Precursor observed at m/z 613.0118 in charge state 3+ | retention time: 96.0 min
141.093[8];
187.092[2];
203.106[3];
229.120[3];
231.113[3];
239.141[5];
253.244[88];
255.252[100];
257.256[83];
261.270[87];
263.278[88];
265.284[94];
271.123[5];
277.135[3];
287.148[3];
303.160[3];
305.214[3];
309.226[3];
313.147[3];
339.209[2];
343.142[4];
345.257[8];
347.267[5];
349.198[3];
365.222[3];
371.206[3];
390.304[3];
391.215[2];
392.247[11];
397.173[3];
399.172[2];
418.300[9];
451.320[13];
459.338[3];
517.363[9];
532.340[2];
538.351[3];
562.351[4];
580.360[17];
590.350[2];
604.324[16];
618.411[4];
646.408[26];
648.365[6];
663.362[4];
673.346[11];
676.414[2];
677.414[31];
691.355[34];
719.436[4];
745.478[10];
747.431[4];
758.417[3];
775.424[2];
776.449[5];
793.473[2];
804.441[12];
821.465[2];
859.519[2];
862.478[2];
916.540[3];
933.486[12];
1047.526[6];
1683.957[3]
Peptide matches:
#1 (tmtpro)-SPDSLENIPEK(tmtpro) | very high, 99%
Modified residues: a TMTpro tag on the N-terminus and a TMTpro tag on K11
Precursor mass error: +0.5 ppm
Cleavages seen: 9 of 10
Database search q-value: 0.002
Precursor neutral mass: 1836.014 Da
Order not shown by the fragments: P2-D3
Fragment matches:
141.093[8] <n/a>;
187.092[2] <n/a>;
203.106[3] <n/a>;
229.120[3] <n/a>;
231.113[3] <n/a>;
239.141[5] <n/a>;
253.244[88] <n/a>;
255.252[100] <n/a>;
257.256[83] <n/a>;
261.270[87] <n/a>;
263.278[88] <n/a>;
265.284[94] <n/a>;
271.123[5] <n/a>;
277.135[3] <n/a>;
287.148[3] <n/a>;
303.160[3] <n/a>;
305.214[3] <cleaved tag>;
309.226[3] <n/a>;
313.147[3] <n/a>;
339.209[2] <y3(2+)>;
343.142[4] <n/a>;
345.257[8] <n/a>;
347.267[5] <n/a>;
349.198[3] <n/a>;
365.222[3] <n/a>;
371.206[3] <n/a>;
390.304[3] <n/a>;
391.215[2] <n/a>;
392.247[11] <b1>;
397.173[3] <n/a>;
399.172[2] <n/a>;
418.300[9] <n/a>;
451.320[13] <y1>;
459.338[3] <n/a>;
517.363[9] <n/a>;
532.340[2] <n/a>;
538.351[3] <n/a>;
562.351[4] <y2-18>;
580.360[17] <y2>;
590.350[2] <n/a>;
604.324[16] <b3>;
618.411[4] <n/a>;
646.408[26] <n/a>;
648.365[6] <n/a>;
663.362[4] <a4>;
673.346[11] <b4-18>;
676.414[2] <n/a>;
677.414[31] <y3>;
691.355[34] <b4>;
719.436[4] <n/a>;
745.478[10] <n/a>;
747.431[4] <n/a>;
758.417[3] <n/a>;
775.424[2] <n/a>;
776.449[5] <a5>;
793.473[2] <n/a>;
804.441[12] <b5>;
821.465[2] <n/a>;
859.519[2] <n/a>;
862.478[2] <n/a>;
916.540[3] <n/a>;
933.486[12] <b6>;
1047.526[6] <b7>;
1683.957[3] <n/a>

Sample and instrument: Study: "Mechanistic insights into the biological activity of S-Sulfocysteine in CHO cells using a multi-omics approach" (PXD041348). The sample was sourced from Cricetulus griseus. Conditions of this sample: run type: fraction series; strain: CHO-K1 GS; material: cells; extract: tryptic peptides, high pH reversed-phase fraction; fraction: fraction 2. Enzyme: trypsin. Analysis was carried out on timsTOF Pro.